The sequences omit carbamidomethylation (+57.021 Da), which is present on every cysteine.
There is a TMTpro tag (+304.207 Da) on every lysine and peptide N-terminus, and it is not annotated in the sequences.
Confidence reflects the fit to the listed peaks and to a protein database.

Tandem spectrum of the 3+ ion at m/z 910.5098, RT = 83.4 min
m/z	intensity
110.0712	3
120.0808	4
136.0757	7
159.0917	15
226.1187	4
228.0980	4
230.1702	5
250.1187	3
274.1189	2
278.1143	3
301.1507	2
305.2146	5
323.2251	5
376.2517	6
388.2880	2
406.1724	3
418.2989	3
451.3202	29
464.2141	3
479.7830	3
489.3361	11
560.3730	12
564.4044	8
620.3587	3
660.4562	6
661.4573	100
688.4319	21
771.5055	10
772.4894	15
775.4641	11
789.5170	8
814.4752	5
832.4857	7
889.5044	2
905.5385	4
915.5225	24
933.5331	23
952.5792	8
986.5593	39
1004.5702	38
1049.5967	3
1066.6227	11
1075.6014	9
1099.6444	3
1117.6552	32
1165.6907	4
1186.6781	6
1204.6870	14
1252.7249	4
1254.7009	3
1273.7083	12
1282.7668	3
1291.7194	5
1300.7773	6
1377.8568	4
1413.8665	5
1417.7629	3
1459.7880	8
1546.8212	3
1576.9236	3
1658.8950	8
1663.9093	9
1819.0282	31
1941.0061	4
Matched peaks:
451.3202 y(1) +K
564.4044 y(2) +L
661.4573 y(3) +P
789.5170 y(4) +Q
952.5792 y(5) +Y
1066.6227 y(6) +N
1165.6907 y(7) +V
1252.7249 y(8) +S
376.2517 b(1) +A
489.3361 b(2) +I
560.3730 b(3) +A
688.4319 b(4) +Q
775.4641 b(5) +S
832.4857 b(6) +G
933.5331 b(7) +T
1004.5702 b(8) +A
1117.6552 b(9) +I
1204.6870 b(10) +S
1291.7194 b(11) +S
1663.9093 b(14) +WSV
1941.0061 b(16) +NY
771.5055 y(4)-H2O
772.4894 y(4)-NH3
1049.5967 y(6)-NH3
814.4752 b(6)-H2O
915.5225 b(7)-H2O
986.5593 b(8)-H2O
1099.6444 b(9)-H2O
1186.6781 b(10)-H2O
1273.7083 b(11)-H2O
1459.7880 b(12)-H2O
1546.8212 b(13)-H2O
905.5385 a(7)
226.1187 int(QP)
250.1187 int(NY-CO)
274.1189 int(SW)
278.1143 int(NY)
301.1507 int(SVN)
406.1724 int(NYQ)
464.2141 int(SVNY)
136.0757 imm(Y)
159.0917 imm(W)
305.2146 tag ion
Proposed sequence: AIAQSGTAISSWSVNYQPLK (0.99)
Modified residues: only the fixed ones
Mass error: +1.1 ppm
Explained intensity: 83%
Backbone bonds with an ion: 19 of 19
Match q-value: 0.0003
Protein match: Neuroligin-2 (Nlgn2, Q62888)
Location: 287-306
Neutral mass: 2728.508 Da
Order not fixed by the main ion series: none

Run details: The specimen is from Rattus norvegicus. Recorded for this sample: material: hippocampus; time: young adult (8 weeks old at start); tmt mix: ethanol gavage and water gavage rats; fraction: 15. Digest: trypsin. The measurements were made on Q Exactive HF.